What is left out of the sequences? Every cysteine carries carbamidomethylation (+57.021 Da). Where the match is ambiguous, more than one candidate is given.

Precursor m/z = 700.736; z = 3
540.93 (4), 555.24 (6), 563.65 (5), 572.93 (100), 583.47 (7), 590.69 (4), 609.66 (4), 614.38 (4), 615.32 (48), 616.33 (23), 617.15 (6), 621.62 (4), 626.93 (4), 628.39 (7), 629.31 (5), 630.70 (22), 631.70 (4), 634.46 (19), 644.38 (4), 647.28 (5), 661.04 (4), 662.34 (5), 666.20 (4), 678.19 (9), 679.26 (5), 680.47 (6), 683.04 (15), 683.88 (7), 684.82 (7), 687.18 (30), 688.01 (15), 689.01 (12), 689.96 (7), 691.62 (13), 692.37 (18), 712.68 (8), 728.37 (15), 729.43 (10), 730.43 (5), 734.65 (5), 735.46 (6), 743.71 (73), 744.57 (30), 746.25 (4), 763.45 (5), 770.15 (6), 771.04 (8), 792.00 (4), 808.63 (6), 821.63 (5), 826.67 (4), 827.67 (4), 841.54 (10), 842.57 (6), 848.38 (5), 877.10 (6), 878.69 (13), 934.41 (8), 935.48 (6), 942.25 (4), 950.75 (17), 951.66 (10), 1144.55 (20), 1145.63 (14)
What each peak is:
615.32: y6+
728.37: y7+ +L
841.54: y8+ +L
661.04: y13++
630.70: b12++
687.18: b13++ +L
743.71: b14++ +L
792.00: b15++ +P
616.33: y6+ isotope
842.57: y8+ isotope
Assignment: AHTPIYPVGPLLLLPGQASR
How sure: high
Alternatives: n/a
Mods: none; Formula: C98H158N26O25; Theoretical neutral mass: 2099.1891 Da; Cleavages seen: 5 of 19; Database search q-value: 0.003; Organism: Ceratopteris richardii; Neutral mass: 2099.186 Da; Stretches of unproven order: A1-P7, V8-L12, G16-R20

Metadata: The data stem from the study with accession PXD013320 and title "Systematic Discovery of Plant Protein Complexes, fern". Origin (species): Ceratopteris richardii. Conditions of this sample: run type: fraction series; material: frond extract; extract: native extract, size exclusion chromatography. Proteins were proteolysed with trypsin. Tandem mass spectra were obtained on Orbitrap Fusion. Fragment tolerance: 0.5 m/z.